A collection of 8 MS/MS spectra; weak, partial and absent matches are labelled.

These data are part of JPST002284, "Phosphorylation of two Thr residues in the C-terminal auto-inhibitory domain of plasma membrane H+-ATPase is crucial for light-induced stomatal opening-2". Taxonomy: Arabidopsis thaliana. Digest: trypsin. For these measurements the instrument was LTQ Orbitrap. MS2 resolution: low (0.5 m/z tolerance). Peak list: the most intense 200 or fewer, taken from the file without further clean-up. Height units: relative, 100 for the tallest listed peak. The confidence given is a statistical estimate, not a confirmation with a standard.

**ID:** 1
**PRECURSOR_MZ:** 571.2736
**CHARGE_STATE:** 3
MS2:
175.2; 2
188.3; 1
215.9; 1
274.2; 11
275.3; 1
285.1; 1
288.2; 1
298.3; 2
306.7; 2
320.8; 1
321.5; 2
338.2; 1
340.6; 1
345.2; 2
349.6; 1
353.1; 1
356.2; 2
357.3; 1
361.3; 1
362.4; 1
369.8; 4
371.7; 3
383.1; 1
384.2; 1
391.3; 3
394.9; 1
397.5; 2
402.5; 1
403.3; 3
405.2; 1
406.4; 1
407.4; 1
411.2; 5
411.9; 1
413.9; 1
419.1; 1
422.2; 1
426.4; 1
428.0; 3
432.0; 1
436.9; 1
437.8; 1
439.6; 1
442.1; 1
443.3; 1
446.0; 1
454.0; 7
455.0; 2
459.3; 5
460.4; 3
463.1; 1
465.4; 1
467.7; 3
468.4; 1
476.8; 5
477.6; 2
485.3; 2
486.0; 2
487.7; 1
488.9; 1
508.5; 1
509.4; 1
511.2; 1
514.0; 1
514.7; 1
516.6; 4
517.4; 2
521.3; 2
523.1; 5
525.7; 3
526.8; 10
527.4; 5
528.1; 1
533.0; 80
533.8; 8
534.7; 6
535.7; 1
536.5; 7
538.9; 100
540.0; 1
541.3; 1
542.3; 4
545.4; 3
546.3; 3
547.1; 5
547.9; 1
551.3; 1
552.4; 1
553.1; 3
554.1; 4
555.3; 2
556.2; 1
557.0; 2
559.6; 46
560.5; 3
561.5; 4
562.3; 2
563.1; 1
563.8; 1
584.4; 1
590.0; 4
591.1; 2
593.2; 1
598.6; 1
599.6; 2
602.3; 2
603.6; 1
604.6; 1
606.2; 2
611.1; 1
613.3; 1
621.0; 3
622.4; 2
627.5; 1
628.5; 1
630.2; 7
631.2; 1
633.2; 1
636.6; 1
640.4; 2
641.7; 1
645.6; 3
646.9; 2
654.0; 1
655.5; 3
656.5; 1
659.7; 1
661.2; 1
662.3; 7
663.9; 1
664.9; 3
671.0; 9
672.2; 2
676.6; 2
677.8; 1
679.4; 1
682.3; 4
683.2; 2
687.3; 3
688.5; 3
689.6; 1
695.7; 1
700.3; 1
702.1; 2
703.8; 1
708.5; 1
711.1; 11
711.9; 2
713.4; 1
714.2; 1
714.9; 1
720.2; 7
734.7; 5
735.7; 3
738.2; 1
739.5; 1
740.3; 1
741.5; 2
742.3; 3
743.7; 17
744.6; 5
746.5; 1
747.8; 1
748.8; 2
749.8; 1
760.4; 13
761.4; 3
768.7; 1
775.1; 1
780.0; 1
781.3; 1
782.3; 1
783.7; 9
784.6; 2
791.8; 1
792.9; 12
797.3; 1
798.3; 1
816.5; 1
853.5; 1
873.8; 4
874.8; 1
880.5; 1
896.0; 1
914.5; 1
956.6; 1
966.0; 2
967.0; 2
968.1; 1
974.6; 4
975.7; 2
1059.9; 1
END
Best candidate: KSAS(ph)FHTLDELEVR
P(correct): 0.60
Not ruled out: KS(ph)ASFHTLDELEVR - 0.35
Peaks accounted for for the first candidate: 274.2 y2, 356.2 b4-H3PO4, 403.3 y3, 428.0 b8-H3PO4^2, 476.8 b8^2, 538.9 prec-H3PO4^3, 671.0 b12-H3PO4^2, 711.1 b12-H2O^2, 743.7 y13-H3PO4^2, 760.4 y6, 761.4 y6 13C, 783.7 y13-H2O^2 or y13-NH3^2, 974.6 y8, 975.7 y8 13C

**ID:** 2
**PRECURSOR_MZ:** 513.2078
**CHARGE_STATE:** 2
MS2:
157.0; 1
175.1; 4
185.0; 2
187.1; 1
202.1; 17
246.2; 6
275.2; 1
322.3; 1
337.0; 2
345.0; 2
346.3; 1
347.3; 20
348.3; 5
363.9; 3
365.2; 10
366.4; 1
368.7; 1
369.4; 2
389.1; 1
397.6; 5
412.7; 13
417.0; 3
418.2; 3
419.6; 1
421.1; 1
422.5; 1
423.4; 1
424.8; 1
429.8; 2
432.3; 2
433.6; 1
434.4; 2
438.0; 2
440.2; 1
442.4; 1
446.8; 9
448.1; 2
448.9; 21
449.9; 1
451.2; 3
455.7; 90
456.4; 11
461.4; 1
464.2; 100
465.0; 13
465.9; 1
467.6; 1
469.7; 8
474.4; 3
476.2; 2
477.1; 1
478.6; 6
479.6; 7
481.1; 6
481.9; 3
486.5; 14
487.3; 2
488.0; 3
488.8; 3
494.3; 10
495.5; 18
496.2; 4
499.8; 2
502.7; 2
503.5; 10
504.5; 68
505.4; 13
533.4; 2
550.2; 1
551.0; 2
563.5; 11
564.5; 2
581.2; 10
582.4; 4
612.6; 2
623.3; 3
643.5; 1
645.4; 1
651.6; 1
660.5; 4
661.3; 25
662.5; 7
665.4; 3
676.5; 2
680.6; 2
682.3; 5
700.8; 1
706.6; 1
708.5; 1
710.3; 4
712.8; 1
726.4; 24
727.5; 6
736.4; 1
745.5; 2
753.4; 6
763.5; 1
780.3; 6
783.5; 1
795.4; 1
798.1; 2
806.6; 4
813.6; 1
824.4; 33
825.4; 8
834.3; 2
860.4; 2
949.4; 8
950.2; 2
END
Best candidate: SNYS(ph)FTAR
P(correct): 0.98
Mods: phosphorylation on S4
Elemental formula: C41H61N12O17P
Intensity explained: 52%
Order not shown by the fragments: S1-N2
Peaks accounted for: 175.1 y1, 185.0 b2-NH3, 202.1 b2, 246.2 y2, 347.3 y3, 365.2 b3, 412.7 y6^2, 464.2 prec-H3PO4^2, 494.3 y4, 504.5 prec-H2O^2, 563.5 y5-H3PO4, 564.5 y5-H3PO4 13C, 581.2 b5-H3PO4, 661.3 y5, 662.5 y5 13C, 682.3 b6-H3PO4, 726.4 y6-H3PO4, 727.5 y6-H3PO4 13C, 753.4 b7-H3PO4, 780.3 b6, 824.4 y6, 825.4 y6 13C, 834.3 b7-NH3

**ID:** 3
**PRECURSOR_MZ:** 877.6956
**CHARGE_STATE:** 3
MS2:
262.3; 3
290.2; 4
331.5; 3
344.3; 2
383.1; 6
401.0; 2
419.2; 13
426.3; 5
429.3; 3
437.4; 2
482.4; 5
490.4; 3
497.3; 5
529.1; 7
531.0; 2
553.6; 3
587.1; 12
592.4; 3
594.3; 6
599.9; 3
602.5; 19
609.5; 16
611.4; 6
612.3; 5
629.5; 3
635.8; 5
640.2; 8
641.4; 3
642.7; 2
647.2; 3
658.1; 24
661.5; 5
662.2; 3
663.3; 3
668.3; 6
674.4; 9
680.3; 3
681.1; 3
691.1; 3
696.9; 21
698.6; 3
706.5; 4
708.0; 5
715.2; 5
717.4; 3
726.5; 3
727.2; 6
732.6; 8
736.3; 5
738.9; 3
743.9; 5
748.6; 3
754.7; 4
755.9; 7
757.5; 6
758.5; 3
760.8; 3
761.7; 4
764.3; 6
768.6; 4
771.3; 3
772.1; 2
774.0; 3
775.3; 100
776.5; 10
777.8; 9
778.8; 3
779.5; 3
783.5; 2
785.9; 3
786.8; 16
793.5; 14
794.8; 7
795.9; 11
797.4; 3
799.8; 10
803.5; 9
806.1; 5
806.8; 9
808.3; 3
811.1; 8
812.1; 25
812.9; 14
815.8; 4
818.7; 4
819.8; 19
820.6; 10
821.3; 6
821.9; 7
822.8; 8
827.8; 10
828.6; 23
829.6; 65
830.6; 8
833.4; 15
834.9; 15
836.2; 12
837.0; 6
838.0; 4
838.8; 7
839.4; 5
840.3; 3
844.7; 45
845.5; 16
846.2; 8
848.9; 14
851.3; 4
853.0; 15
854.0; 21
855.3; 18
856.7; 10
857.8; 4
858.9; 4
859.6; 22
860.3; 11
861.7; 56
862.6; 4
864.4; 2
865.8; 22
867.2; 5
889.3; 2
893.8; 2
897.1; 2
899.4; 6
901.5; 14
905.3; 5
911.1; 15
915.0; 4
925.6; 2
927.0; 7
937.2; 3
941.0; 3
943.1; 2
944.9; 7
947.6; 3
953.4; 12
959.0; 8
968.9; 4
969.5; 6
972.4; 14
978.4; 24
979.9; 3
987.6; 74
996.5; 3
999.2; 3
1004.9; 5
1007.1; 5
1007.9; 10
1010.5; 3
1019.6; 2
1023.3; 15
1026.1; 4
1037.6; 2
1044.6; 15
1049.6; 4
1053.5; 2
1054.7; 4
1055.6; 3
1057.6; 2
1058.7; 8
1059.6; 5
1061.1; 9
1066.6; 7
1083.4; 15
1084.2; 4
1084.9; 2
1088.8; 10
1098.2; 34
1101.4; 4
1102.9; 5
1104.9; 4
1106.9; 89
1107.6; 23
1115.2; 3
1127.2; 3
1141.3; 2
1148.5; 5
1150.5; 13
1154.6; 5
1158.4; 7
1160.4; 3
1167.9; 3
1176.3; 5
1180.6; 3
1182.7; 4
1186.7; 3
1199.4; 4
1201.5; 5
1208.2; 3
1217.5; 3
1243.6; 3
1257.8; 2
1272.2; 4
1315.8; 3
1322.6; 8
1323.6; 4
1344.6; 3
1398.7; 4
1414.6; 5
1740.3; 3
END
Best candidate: (ac)-SSDSPAAGDGGEQAAAGTSVPS(ph)PSYDK
P(correct): 0.80
Not ruled out: (ac)-SSDSPAAGDGGEQAAAGTSVPSPS(ph)YDK - 0.05; (ac)-SSDSPAAGDGGEQAAAGTS(ph)VPSPSYDK - 0.05
Peaks accounted for for the first candidate: 262.3 y2, 419.2 b4, 587.1 b6, 609.5 y5 or y11^2, 658.1 b7, 775.3 y7-H3PO4, 777.8 b18-H2O^2, 786.8 b18^2, 844.7 y16^2, 855.3 y7-H2O, 901.5 y18^2, 972.4 y8, 978.4 y20-H2O^2, 987.6 y20^2, 1023.3 y21^2, 1058.7 y22^2, 1098.2 y23-H2O^2, 1106.9 y23^2, 1150.5 y24^2, 1160.4 y10, 1201.5 b13, 1217.5 y11, 1414.6 b16

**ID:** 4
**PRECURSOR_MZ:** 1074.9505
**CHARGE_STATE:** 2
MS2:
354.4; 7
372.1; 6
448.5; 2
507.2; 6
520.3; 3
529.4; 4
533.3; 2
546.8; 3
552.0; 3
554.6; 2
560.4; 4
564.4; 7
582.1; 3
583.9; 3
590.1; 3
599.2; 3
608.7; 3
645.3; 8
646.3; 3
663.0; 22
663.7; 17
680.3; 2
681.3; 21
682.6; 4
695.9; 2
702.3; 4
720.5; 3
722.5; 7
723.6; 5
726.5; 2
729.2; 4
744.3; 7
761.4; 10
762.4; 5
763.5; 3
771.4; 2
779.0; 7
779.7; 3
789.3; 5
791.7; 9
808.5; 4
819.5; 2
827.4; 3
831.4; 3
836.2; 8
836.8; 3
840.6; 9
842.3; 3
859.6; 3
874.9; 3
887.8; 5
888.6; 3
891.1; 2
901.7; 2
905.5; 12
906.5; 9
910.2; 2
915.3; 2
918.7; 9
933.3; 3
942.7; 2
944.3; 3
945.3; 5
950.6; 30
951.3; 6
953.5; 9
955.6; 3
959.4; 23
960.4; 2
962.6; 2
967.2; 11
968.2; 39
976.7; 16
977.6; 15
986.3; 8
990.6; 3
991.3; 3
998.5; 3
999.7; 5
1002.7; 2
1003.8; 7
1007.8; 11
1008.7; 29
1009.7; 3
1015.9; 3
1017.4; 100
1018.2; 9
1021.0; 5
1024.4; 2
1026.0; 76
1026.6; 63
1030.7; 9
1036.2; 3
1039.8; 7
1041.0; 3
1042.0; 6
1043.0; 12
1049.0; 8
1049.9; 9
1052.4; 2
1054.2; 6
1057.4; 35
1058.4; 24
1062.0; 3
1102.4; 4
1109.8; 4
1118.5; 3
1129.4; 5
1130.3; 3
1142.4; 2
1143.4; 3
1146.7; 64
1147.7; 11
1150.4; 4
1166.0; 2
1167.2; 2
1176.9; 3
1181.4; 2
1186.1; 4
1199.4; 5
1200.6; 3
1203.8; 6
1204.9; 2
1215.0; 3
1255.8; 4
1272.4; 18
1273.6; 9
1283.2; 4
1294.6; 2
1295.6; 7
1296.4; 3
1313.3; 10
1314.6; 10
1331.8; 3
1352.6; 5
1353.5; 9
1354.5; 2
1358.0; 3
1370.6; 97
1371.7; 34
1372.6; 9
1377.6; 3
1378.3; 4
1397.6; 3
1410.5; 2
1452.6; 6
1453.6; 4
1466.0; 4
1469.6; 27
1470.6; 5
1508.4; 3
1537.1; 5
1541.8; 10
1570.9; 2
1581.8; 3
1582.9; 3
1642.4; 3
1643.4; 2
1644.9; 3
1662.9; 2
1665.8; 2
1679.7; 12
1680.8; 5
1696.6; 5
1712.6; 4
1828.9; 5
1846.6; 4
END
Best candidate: TNSS(ph)PIVGS(ph)PVNNNTWSSK
P(correct): 0.70
Not ruled out: TNS(ph)SPIVGS(ph)PVNNNTWSSK - 0.25
Peaks accounted for for the first candidate: 372.1 b4-H3PO4, 507.2 y4, 680.3 b6, 681.3 b7-H3PO4, 722.5 y6, 761.4 b7-H2O, 791.7 y14^2 or y15-H3PO4^2, 808.5 a8, 836.2 y7 or b8, 840.6 y15^2, 905.5 b9-H3PO4, 906.5 b9-H3PO4 13C, 918.7 y17-H3PO4^2, 950.6 y8, 986.3 b9-NH3, 1026.0 prec-H3PO4^2, 1146.7 y10, 1147.7 y10 13C, 1181.4 b11-H2O, 1199.4 b11, 1200.6 b11 13C, 1272.4 y12-H3PO4, 1313.3 b12 or y11, 1352.6 y12-H2O, 1353.5 y12-NH3, 1354.5 y12-NH3 13C, 1370.6 y12, 1410.5 b13-NH3, 1469.6 y13, 1470.6 y13 13C, 1541.8 b14, 1581.8 y15-H3PO4, 1679.7 y15, 1680.8 y15 13C

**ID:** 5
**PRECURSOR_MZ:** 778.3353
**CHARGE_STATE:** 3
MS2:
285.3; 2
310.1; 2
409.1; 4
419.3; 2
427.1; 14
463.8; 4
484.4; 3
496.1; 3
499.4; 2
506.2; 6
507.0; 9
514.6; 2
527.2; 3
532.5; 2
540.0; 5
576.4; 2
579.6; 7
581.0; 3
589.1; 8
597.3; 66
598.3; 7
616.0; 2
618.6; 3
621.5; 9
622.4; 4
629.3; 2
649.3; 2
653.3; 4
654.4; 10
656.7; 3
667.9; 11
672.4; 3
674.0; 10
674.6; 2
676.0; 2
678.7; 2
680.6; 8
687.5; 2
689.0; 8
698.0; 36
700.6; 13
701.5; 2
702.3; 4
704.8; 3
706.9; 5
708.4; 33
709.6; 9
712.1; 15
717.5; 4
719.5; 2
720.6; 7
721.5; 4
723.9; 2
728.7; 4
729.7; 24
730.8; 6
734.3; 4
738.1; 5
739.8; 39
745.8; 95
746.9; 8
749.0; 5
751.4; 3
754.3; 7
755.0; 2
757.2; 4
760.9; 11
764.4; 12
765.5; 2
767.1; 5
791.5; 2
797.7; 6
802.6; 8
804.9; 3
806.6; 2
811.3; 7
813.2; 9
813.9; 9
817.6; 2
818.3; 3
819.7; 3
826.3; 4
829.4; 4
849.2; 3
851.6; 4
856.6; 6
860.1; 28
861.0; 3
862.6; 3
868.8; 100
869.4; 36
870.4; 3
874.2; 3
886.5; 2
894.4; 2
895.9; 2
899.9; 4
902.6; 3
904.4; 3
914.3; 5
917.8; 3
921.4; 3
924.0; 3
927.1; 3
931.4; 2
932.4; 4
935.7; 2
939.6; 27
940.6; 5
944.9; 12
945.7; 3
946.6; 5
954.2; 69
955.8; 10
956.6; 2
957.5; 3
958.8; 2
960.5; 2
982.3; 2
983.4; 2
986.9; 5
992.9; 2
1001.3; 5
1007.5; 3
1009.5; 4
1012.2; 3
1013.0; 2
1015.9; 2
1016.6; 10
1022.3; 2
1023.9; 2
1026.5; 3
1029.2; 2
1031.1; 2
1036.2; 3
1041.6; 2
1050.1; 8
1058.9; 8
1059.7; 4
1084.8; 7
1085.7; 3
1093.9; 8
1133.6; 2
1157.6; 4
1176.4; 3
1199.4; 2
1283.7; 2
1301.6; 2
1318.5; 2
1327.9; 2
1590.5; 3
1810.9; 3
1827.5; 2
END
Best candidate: TDPIGLDNLSMS(ph)DGESDPVYK
P(correct): 0.98
Mods: phosphorylation on S12
Elemental formula: C95H150N23O41PS
Intensity explained: 55%
Order not shown by the fragments: T1-I4, G5-L6, D7-N8, S12-D13, G14-E15, P18-K21
Peaks accounted for: 427.1 b4, 506.2 y4, 589.1 y10^2, 597.3 b6, 598.3 b6 13C, 621.5 y5, 622.4 y5 13C, 654.4 y11^2, 689.0 y12-H2O^2, 698.0 y12^2, 708.4 y6, 709.6 y6 13C, 712.1 b7 or b13-NH3^2, 739.8 b14-H2O^2, 745.8 prec-H3PO4^3, 754.3 y13^2, 764.4 b15-H3PO4^2, 813.2 b15^2, 826.3 b8, 860.1 y15-H2O^2, 868.8 y15^2, 894.4 y8, 939.6 b9, 940.6 b9 13C, 944.9 y17-H2O^2, 954.2 y17^2, 1026.5 b10, 1157.6 b11, 1176.4 y10

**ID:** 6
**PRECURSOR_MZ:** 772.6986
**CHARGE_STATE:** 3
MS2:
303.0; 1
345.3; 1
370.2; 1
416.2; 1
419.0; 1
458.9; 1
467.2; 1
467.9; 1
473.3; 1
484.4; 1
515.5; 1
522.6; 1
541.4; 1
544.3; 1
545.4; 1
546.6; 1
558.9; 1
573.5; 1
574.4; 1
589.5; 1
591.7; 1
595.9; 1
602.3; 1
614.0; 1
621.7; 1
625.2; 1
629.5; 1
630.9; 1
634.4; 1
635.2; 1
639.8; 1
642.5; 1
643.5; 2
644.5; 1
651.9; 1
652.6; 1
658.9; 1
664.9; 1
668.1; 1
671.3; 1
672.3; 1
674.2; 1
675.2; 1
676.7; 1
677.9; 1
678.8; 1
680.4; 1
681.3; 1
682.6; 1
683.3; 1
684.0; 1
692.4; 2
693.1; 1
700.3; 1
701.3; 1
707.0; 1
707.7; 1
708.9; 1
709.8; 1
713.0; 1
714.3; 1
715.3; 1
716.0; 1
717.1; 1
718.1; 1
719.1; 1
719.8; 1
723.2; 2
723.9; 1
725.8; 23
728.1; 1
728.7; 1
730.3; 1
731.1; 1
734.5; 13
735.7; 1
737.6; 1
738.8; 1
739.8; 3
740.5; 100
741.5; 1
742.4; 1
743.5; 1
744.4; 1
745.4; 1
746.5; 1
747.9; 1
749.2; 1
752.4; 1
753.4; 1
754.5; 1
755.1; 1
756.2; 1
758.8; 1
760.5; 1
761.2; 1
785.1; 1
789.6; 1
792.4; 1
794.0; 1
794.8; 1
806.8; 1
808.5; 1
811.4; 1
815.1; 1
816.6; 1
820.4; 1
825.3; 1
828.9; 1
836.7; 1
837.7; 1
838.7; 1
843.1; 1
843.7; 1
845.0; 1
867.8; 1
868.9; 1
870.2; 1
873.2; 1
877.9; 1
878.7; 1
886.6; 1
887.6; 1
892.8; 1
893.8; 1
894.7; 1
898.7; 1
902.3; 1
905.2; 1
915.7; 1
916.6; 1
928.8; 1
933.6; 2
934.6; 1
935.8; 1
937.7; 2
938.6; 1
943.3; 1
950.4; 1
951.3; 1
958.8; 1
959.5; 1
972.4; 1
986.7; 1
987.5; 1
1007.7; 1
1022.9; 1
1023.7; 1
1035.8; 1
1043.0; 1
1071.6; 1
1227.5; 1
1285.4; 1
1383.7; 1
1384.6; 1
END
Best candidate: (ac)-MELESTS(ph)NGRRPPPPAEIGR
P(correct): 0.40
Not ruled out: (ac)-MELES(ph)TSNGRRPPPPAEIGR - 0.35; (ac)-MELEST(ph)SNGRRPPPPAEIGR - 0.10
Peaks accounted for for the first candidate: 740.5 prec-H3PO4^3, 933.6 y9, 934.6 y9 13C

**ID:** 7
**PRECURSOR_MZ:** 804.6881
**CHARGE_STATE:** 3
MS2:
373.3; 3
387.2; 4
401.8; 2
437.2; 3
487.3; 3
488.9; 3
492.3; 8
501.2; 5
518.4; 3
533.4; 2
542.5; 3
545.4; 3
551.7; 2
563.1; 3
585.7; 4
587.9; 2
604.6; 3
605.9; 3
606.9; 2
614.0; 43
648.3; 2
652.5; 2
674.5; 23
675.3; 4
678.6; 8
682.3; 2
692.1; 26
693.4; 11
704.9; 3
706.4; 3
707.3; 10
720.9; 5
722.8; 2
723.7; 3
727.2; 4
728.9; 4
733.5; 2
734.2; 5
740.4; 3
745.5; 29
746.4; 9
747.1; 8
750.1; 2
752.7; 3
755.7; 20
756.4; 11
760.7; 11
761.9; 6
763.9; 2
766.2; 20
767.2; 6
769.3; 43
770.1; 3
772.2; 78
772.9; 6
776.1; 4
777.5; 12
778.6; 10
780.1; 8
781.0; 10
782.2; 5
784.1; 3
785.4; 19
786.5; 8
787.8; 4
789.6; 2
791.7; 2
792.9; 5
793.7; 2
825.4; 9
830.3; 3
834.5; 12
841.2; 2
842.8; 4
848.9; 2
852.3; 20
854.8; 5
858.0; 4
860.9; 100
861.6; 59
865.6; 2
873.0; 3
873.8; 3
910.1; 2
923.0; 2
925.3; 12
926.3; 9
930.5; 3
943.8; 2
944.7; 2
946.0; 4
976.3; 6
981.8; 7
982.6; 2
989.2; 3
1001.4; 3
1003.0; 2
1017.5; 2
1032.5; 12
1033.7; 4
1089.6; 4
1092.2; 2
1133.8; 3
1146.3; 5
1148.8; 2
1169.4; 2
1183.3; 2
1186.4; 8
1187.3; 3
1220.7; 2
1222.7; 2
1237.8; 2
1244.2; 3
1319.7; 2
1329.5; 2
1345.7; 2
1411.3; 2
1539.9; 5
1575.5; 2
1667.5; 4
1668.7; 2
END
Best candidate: GYQTLES(ph)PTEGPAQQPSNNWK
P(correct): 0.99
Mods: phosphorylation on S7
Elemental formula: C101H151N28O39P
Intensity explained: 46%
Order not shown by the fragments: G1-Q3, T4-L5, G11-A13, S17-K21
Peaks accounted for: 563.1 b5, 614.0 y11^2, 648.3 y5, 674.5 b6-H2O, 678.6 y12^2, 692.1 b6, 728.9 y13^2, 745.5 y6, 746.4 y6 13C, 772.2 prec-H3PO4^3, 777.5 y14^2, 785.4 b15-H3PO4^2, 825.4 b15-H2O^2, 834.5 b15^2, 852.3 y15-H2O^2 or y15-NH3^2, 860.9 y15^2, 925.3 y16^2, 1001.4 y8, 1032.5 y18^2, 1186.4 b10, 1187.3 b10 13C

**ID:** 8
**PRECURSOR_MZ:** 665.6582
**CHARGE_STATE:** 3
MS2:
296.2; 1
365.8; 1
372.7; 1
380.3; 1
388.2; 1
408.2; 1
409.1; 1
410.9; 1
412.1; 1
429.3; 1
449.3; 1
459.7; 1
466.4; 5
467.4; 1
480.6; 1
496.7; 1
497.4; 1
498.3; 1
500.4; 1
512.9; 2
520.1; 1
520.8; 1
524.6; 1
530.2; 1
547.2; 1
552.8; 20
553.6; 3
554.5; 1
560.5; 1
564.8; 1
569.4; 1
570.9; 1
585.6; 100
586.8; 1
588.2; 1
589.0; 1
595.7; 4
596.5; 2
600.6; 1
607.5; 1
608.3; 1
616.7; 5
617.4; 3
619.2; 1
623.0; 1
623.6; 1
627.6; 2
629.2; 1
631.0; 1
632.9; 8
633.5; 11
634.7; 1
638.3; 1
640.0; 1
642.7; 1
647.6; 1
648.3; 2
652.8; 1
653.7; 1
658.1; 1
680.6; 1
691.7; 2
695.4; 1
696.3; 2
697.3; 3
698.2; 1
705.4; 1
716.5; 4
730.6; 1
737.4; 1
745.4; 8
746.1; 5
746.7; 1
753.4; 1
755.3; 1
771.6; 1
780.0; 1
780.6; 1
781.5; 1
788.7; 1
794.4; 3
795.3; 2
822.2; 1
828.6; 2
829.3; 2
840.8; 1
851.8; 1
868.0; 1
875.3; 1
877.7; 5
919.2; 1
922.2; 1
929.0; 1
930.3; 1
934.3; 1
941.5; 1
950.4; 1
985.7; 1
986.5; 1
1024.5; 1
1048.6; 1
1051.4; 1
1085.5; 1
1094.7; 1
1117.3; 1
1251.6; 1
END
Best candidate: AGLPS(ph)PPPAQRLPS(ph)PPPR
P(correct): 0.90
Mods: phosphorylation on S5 and phosphorylation on S14
Elemental formula: C83H137N25O28P2
Intensity explained: 58%
Order not shown by the fragments: A1-L3, P4-P6, P7-S14, P15-R18
Peaks accounted for: 466.4 y4, 467.4 y4 13C, 552.8 y15-H3PO4^3, 585.6 y15^3, 632.9 b13-H3PO4^2, 697.3 y12^2, 716.5 b14-H3PO4^2, 745.4 y13^2 or y7-H3PO4, 877.7 y15^2